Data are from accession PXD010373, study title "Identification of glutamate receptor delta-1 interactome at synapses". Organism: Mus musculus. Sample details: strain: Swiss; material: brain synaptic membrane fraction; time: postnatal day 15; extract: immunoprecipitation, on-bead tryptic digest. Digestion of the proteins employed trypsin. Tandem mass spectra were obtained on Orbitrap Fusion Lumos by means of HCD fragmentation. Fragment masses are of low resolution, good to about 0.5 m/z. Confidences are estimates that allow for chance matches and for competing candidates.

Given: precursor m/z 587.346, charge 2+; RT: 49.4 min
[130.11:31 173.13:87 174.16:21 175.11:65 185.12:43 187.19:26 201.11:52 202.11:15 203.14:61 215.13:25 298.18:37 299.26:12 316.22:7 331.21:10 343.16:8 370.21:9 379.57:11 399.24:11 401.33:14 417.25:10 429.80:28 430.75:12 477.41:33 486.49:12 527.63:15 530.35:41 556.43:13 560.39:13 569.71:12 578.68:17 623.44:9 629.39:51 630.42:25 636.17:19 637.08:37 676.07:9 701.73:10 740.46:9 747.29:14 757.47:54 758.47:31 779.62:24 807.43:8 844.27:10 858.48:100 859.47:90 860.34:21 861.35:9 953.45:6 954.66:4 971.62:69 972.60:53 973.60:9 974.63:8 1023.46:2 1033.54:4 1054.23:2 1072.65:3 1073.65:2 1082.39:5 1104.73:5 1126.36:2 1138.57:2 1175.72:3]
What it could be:
1. TTLTQVEIIR, 99%
Intensity explained: 53% | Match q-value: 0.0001
Ions assigned:
858.48 → y7
971.62 → y8
175.11 → y1 or a2
203.14 → b2
757.47 → y6
972.60 → y8 M+1
629.39 → y5
185.12 → b2-H2O
530.35 → y4
298.18 → b3-H2O
758.47 → y6 M+1
429.80 → y7(2+)
630.42 → y5 M+1
578.68 → prec-H2O(2+)
401.33 → y3
486.49 → y8(2+)
379.57 → y6(2+)
399.24 → b4-H2O
417.25 → b4
740.46 → y6-NH3
370.21 → y6-H2O(2+)
316.22 → b3
953.45 → y8-H2O
1072.65 → y9
1073.65 → y9 M+1